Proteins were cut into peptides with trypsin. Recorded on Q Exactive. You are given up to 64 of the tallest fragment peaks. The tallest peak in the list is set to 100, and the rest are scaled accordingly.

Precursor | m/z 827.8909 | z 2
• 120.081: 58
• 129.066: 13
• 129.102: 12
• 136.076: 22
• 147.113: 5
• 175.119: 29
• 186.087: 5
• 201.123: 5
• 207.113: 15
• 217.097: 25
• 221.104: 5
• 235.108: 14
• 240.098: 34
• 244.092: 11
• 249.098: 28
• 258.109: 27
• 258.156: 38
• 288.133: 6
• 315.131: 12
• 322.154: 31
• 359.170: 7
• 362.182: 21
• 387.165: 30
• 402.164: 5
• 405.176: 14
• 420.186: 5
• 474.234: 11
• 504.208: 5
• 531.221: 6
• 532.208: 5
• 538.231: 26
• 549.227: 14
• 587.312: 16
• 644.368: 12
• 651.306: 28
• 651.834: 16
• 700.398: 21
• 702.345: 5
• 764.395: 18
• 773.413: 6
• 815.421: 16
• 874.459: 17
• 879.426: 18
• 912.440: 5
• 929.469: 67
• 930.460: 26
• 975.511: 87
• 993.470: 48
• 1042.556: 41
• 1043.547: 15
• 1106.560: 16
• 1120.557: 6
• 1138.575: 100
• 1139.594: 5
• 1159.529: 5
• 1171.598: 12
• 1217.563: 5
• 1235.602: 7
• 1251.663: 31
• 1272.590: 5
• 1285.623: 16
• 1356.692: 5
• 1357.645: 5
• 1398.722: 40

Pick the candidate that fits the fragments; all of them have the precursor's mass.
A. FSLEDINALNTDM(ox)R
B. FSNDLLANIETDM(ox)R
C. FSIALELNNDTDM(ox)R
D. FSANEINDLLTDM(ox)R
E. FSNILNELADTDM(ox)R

D

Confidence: 0.99
Peak labels: 120.081 [immonium F]; 175.119 [y1+]; 207.113 [a2+]; 217.097 [b2-H2O+]; 235.108 [b2+]; 258.156 [y2-CH4SO+]; 288.133 [b3-H2O+]; 315.131 [internal-ANE]; 322.154 [y2+]; 402.164 [internal-SANE]; 420.186 [b4+]; 474.234 [y4-CH4SO+]; 531.221 [b5-H2O+]; 532.208 [b5-NH3+]; 538.231 [y4+]; 549.227 [b5+]; 587.312 [y5-CH4SO+]; 651.306 [y5+]; 700.398 [y6-CH4SO+]; 764.395 [y6+]; 815.421 [y7-CH4SO+]; 879.426 [y7+]; 929.469 [y8-CH4SO+]; 993.470 [y8+]; 1042.556 [y9-CH4SO+]; 1106.560 [y9+]; 1171.598 [y10-CH4SO+]; 1217.563 [y10-H2O+]; 1235.602 [y10+]
Probably co-isolated: EQFLYTTEQLLDR (2+, m/z 828.42): 258.109 [b2+]; 405.176 [b3+]; 644.368 [y5+]; 773.413 [y6+]; 874.459 [y7+]; 975.511 [y8+]; 1138.575 [y9+]; 1251.663 [y10+]; 1398.722 [y11+]